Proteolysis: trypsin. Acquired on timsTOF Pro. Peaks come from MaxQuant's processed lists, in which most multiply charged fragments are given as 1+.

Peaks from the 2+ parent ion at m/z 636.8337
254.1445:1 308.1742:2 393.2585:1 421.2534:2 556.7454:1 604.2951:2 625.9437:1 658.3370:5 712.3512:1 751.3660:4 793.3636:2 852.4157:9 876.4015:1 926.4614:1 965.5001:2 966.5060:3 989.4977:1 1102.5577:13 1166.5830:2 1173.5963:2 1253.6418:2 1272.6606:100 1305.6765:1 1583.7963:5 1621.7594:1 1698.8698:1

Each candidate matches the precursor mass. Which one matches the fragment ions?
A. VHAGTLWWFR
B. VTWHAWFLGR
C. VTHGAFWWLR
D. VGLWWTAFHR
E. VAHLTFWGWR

(E)

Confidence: near certain, 99%
Ions assigned: {"1272.6606": "p+", "1102.5577": "y8+", "852.4157": "y6+", "751.3660": "y5+", "965.5001": "y7+", "421.2534": "b4+", "1173.5963": "y9+", "308.1742": "b3+", "604.2951": "y4+", "393.2585": "a4+"}